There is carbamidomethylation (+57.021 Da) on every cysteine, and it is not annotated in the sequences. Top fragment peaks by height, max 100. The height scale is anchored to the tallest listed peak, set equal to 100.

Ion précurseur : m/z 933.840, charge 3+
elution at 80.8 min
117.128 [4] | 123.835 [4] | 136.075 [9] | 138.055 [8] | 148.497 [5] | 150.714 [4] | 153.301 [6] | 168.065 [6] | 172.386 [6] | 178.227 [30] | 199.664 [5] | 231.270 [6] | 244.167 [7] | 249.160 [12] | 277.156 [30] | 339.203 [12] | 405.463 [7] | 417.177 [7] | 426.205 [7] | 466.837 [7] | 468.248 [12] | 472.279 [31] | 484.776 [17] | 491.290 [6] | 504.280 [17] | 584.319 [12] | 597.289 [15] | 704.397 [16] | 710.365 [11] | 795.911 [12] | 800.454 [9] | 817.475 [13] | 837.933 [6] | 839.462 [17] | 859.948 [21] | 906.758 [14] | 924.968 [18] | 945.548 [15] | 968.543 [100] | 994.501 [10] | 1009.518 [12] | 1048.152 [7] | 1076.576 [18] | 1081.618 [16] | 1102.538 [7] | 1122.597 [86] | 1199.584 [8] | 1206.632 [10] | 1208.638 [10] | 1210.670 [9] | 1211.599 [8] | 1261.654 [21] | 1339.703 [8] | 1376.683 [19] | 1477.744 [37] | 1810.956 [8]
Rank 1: KGGPPFPQEAIPLQEELPASQLPVEK - 90%
Modified residues: none
Chemical formula: C128H203N31O39
Theoretical neutral mass: 2798.4854 Da
Observed mass: 2798.498 Da
Annotation: 472.279 -> y4, 800.454 -> y7 +SQL, 968.543 -> y9 +PA, 484.776 -> y9^2, 1081.618 -> y10 +L, 1210.670 -> y11 +E, 1339.703 -> y12 +E, 839.462 -> y15^2 +PLQ, 584.319 -> b6, 1009.518 -> b10, 1122.597 -> b11 +I, 859.948 -> b16^2, 339.203 -> int(PLQ), 468.248 -> int(PLQE), 597.289 -> int(PLQEE)

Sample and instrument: The protein sample was treated with trypsin for digestion. Instrument: Orbitrap Fusion Lumos, HCD.